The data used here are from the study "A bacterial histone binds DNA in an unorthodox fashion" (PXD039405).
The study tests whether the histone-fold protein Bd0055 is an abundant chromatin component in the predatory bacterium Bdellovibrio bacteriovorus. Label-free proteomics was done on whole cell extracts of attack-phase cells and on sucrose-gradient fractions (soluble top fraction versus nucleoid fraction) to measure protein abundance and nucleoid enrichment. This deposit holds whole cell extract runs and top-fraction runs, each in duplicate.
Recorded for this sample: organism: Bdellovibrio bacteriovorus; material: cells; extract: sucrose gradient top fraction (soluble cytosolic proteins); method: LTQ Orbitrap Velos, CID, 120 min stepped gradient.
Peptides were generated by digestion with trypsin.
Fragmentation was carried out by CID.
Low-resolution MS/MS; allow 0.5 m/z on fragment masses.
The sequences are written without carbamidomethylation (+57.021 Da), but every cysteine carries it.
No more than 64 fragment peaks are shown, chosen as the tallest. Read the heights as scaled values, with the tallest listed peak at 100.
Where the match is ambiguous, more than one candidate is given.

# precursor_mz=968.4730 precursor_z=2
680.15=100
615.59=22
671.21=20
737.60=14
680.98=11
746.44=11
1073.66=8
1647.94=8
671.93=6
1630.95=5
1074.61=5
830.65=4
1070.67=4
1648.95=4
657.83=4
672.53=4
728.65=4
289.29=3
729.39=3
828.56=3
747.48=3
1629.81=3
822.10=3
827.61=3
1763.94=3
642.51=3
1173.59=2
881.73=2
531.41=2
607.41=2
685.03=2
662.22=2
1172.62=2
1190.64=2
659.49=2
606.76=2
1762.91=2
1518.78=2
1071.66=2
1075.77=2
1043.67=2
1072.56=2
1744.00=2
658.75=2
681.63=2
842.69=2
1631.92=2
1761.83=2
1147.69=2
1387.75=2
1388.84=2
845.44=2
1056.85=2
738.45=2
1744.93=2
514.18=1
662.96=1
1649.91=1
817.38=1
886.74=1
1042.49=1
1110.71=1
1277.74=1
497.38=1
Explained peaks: y2 at 289.29, y4 at 531.41, y5 at 659.49, y6 at 746.44, y9 at 1073.66, y10^2 at 615.59, y11^2 at 680.15, y12^2 at 737.60, y14^2 at 830.65, b10 at 1190.64, b13 at 1518.78, b14 at 1647.94, b15^2 at 881.73, y5-NH3 at 642.51, y6-NH3 at 729.39, y11-H2O^2 at 671.21, b10-H2O at 1172.62, b10-NH3 at 1173.59, b14-H2O at 1629.81, b14-NH3 at 1630.95, y6 isotope at 747.48, y9 isotope at 1074.61, b14-NH3 isotope at 1631.92, b14 isotope at 1648.95
Leading candidate: EFGEDERLTLSQIENR (prob. 99%)
Modified residues: none | Molecular formula: C81H130N24O31 | Backbone bonds with an ion: 11 of 15 | Measured neutral mass: 1934.931 Da | Residues the ladder does not order: E1-F2, G3-E4, L8-L10